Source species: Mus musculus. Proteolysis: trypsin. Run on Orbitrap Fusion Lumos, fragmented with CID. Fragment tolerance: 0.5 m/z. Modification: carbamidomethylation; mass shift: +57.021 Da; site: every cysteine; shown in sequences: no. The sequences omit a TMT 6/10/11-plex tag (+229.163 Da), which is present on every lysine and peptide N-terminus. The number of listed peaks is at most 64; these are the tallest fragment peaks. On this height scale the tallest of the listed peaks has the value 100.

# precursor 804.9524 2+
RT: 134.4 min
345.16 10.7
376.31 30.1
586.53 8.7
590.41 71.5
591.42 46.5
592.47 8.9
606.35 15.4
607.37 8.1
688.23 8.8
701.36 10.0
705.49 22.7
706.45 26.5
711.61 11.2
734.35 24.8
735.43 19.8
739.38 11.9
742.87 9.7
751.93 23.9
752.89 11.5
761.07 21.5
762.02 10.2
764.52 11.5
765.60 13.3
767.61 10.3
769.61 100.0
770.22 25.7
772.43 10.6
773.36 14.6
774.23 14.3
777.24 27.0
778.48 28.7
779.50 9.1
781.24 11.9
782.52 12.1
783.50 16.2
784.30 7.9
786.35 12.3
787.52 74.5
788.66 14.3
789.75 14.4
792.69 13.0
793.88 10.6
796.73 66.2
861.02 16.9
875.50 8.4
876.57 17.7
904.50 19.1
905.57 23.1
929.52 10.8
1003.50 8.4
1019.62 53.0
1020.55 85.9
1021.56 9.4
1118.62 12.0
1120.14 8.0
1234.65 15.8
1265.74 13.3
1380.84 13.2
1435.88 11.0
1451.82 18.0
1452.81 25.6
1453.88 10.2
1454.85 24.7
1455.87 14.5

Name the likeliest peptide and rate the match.
DFNQAVDTLK
Confidence: confident, 99%

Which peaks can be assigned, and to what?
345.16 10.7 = b1
376.31 30.1 = y1
586.53 8.7 = none
590.41 71.5 = y3
591.42 46.5 = none
592.47 8.9 = none
606.35 15.4 = b3
607.37 8.1 = b3 iso1
688.23 8.8 = none
701.36 10.0 = none
705.49 22.7 = y4
706.45 26.5 = a4
711.61 11.2 = none
734.35 24.8 = b4
735.43 19.8 = none
739.38 11.9 = none
742.87 9.7 = none
751.93 23.9 = none
752.89 11.5 = none
761.07 21.5 = none
762.02 10.2 = none
764.52 11.5 = none
765.60 13.3 = none
767.61 10.3 = none
769.61 100.0 = none
770.22 25.7 = none
772.43 10.6 = none
773.36 14.6 = none
774.23 14.3 = none
777.24 27.0 = none
778.48 28.7 = none
779.50 9.1 = none
781.24 11.9 = none
782.52 12.1 = none
783.50 16.2 = none
784.30 7.9 = none
786.35 12.3 = none
787.52 74.5 = y5-NH3 or b5-H2O
788.66 14.3 = none
789.75 14.4 = none
792.69 13.0 = none
793.88 10.6 = none
796.73 66.2 = none
861.02 16.9 = none
875.50 8.4 = y6
876.57 17.7 = none
904.50 19.1 = b6
905.57 23.1 = none
929.52 10.8 = none
1003.50 8.4 = y7
1019.62 53.0 = b7
1020.55 85.9 = none
1021.56 9.4 = none
1118.62 12.0 = none
1120.14 8.0 = none
1234.65 15.8 = none
1265.74 13.3 = none
1380.84 13.2 = none
1435.88 11.0 = none
1451.82 18.0 = none
1452.81 25.6 = none
1453.88 10.2 = none
1454.85 24.7 = none
1455.87 14.5 = none

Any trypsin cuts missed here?
None.

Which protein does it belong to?
Intraflagellar transport protein 88 homolog (Ift88, Q61371), residues 430 to 439.

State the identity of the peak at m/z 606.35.
At m/z 606.35: b3, corresponding to the first 3 residues (DFN), charge 1+.

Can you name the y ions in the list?
y1, y3, y4, y6 and y7.